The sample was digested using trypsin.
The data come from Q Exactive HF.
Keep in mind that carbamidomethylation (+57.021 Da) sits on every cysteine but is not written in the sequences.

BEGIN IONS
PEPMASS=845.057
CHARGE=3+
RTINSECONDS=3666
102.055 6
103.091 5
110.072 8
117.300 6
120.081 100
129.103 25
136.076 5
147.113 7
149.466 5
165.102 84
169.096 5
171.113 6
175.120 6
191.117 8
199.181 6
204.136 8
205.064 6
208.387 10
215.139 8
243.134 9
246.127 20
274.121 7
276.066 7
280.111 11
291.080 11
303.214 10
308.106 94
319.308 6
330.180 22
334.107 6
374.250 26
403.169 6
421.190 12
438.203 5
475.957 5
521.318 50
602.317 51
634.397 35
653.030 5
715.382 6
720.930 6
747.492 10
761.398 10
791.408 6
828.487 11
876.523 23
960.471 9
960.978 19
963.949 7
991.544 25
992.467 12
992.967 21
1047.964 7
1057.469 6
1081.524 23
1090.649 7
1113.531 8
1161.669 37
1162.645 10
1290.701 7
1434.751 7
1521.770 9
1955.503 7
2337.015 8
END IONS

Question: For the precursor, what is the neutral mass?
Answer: 2532.149 Da, obtained as 3 × (m/z − 1.00728).

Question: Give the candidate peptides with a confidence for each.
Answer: FCLEGM(ox)EESGSEGLDELIFARK
Reliability: very high
Also possible: none

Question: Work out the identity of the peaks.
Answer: 120.081 = imm. F; 308.106 = b2+; 521.318 = y4+; 1161.669 = y10+; 634.397 = y5+; 374.250 = y3+; 991.544 = y8+; 129.103 = y1-H2O+; 876.523 = y7+; 1081.524 = y20-CH4SO++; 992.967 = y18++ isotope; 246.127 = internal-CL-CO; 960.978 = y18-CH4SO++ isotope; 992.467 = y18++; 421.190 = b3+; 280.111 = a2+; 747.492 = y6+; 303.214 = y2+; 761.398 = y14++; 243.134 = internal-LE; 1521.770 = y14+; 960.471 = y18-CH4SO++; 1113.531 = y20++; 215.139 = internal-LE-CO; 1290.701 = y11+; 1434.751 = y13+; 963.949 = y17++; 274.121 = internal-CL; 147.113 = y1+; 205.064 = internal-GM(ox); 171.113 = internal-GL; 334.107 = internal-EGM(ox); 102.055 = imm. E

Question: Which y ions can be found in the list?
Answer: y1, y2, y3, y4, y5, y6, y7, y8, y10, y11, y13, y14, y17, y18 and y20.

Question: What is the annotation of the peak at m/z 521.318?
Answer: Ion y4+ is the peak at m/z 521.318: the last 4 residues (FARK), charge 1+.